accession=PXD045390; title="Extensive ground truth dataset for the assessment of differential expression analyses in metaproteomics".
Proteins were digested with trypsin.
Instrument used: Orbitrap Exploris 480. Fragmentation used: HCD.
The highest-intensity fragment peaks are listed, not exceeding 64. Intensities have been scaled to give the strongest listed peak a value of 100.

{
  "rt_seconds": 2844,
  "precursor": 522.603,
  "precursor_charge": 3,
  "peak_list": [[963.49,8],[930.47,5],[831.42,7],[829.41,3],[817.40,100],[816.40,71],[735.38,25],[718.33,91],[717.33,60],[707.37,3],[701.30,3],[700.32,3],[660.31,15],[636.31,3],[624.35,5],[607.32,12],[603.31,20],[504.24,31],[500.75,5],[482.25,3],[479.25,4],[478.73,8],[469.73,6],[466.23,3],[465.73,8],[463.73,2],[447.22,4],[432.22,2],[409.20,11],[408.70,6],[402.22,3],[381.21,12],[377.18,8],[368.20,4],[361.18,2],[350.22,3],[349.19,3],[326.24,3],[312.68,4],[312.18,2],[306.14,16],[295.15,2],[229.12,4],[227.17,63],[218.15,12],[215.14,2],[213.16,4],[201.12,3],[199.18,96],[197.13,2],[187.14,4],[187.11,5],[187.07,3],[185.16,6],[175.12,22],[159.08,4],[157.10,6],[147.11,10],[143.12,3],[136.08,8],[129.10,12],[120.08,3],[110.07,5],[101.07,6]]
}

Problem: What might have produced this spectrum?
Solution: VLHEGAQIDVGGNEK (near certain)

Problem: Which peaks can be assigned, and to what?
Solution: y7 718.33 | y5 504.24 | b7 735.38 | y6 603.31 | y1-H2O 129.10 | b6 607.32 | y1 147.11 | b9 963.49 | y8 831.42 | a2 185.16 | Imm-Q 101.07 | Imm-H 110.07 | y4 447.22 | b2 213.16 | y7-H2O 700.32 | b3 350.22 | y7-NH3 701.30 | b9^2+ 482.25
Another precursor seems to contribute: LIVGGGNAADR, 2+, precursor 521.78. Ions: y1 175.12 | b2 227.17 | b3 326.24 | y3 361.18 | y4 432.22 | y7 660.31 | y8 717.33 | y9 816.40